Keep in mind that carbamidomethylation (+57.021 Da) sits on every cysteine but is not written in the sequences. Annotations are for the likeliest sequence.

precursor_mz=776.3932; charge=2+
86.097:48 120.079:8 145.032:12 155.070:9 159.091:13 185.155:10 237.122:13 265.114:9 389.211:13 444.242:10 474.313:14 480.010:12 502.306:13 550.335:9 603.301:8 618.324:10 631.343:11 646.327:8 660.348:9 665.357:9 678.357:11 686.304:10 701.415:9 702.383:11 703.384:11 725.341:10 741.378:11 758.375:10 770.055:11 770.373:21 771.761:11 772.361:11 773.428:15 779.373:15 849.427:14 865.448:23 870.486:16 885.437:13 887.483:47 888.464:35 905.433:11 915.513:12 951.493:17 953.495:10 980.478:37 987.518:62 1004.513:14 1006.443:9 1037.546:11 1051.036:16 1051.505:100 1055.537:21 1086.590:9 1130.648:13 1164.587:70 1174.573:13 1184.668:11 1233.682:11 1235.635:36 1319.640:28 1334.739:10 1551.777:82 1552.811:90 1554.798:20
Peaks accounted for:
  1551.777 precursor
  86.097 immonium L/I
  779.373 b7
  773.428 y7
  237.122 a2
  1174.573 y11
  702.383 y6
  265.114 b2
  603.301 y5
Candidate: TYLAVACAVDALER, 90%
Mods: only the fixed ones
Elemental formula: C67H110N18O22S
Monoisotopic mass: 1550.7763 Da
Precursor mass error: -2.9 ppm
Cleavages seen: 5 of 13
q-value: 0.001

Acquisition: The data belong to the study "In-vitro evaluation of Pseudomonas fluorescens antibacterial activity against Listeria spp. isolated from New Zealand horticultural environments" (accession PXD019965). Origin (species): Pseudomonas fluorescens. Pseudomonas fluorescens isolates from an apple packhouse that inhibit Listeria on solid media were profiled by whole-cell lysate proteomics to compare secretion system proteins, especially the type VI secretion system, among strains. Four strains were analysed. Conditions of this sample: material: cells; medium: BHI broth; time: 24 h growth; extract: whole-cell lysate, tryptic digest. Protease: trypsin. Tandem mass spectra were obtained on TripleTOF 6600.